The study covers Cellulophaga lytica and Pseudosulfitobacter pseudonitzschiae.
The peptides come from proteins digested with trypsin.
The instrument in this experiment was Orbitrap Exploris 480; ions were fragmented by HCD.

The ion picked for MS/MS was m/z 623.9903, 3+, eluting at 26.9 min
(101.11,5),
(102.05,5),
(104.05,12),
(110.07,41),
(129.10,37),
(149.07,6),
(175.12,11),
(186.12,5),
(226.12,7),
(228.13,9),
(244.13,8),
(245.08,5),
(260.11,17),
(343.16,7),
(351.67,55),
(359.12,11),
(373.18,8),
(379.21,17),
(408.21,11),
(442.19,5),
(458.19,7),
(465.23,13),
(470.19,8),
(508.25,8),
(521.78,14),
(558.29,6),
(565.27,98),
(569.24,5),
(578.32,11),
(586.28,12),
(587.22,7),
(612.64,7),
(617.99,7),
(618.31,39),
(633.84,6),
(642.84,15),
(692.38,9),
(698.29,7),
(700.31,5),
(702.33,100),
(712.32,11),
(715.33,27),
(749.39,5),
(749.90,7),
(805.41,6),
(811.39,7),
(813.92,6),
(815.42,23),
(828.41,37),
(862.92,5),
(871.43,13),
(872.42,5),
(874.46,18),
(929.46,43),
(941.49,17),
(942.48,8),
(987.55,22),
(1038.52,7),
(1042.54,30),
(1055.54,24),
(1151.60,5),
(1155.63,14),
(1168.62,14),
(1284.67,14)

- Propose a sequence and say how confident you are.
  KDENVEILNIHGEGFR
How sure: secure

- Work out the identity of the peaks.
  101.11 a1, 102.05 immonium E, 110.07 immonium H, 175.12 y1, 226.12 b2-18, 228.13 LN internal, 244.13 b2, 245.08 DE internal, 343.16 y6-17^2, 351.67 y6^2, 359.12 DEN internal, 373.18 b3, 379.21 y3, 408.21 y7^2, 458.19 DENV internal, 465.23 y8^2, 470.19 b4-17, 508.25 y4, 521.78 y9^2, 558.29 a5, 565.27 y5, 578.32 y10^2, 586.28 b5, 617.99 p-18^3, 618.31 p-17^3, 633.84 y11-18^2, 642.84 y11^2, 692.38 y12^2, 698.29 b6-17, 702.33 y6, 715.33 b6, 805.41 y14-17^2, 811.39 b7-17, 813.92 y14^2, 815.42 y7, 828.41 b7, 862.92 y15-17^2, 871.43 y15^2, 929.46 y8, 941.49 b8, 1042.54 y9, 1055.54 b9, 1151.60 b10-17, 1155.63 y10, 1168.62 b10, 1284.67 y11